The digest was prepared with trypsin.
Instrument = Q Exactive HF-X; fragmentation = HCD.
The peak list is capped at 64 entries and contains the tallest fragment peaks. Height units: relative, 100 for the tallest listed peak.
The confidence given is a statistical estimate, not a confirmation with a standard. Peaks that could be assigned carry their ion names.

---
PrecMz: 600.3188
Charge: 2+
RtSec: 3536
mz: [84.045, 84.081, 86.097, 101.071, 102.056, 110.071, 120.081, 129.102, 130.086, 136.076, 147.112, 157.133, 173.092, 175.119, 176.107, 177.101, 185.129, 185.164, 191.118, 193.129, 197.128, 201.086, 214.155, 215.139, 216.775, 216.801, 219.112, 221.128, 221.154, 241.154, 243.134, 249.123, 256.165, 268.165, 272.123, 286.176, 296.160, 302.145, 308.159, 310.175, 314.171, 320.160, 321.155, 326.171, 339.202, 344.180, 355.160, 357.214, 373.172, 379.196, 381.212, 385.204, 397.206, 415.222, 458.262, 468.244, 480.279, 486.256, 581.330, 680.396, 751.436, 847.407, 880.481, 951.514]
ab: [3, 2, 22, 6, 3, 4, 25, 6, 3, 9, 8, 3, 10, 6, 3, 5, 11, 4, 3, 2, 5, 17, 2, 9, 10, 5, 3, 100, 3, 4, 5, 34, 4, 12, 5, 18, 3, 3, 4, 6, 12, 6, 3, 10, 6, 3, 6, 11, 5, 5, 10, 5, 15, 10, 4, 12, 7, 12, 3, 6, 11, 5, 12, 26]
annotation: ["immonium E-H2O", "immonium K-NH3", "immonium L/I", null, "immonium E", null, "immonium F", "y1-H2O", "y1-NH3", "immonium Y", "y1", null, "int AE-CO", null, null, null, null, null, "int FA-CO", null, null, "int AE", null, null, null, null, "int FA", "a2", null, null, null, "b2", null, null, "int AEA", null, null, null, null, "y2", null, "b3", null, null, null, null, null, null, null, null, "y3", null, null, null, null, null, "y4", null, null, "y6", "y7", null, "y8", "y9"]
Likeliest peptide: TFAEASLVAYK [0.99]
PTMs: none
Precursor error: -0.3 ppm
Explained intensity: 57%
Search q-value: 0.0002
Residues whose order the peaks leave open: T1-F2, S6-L7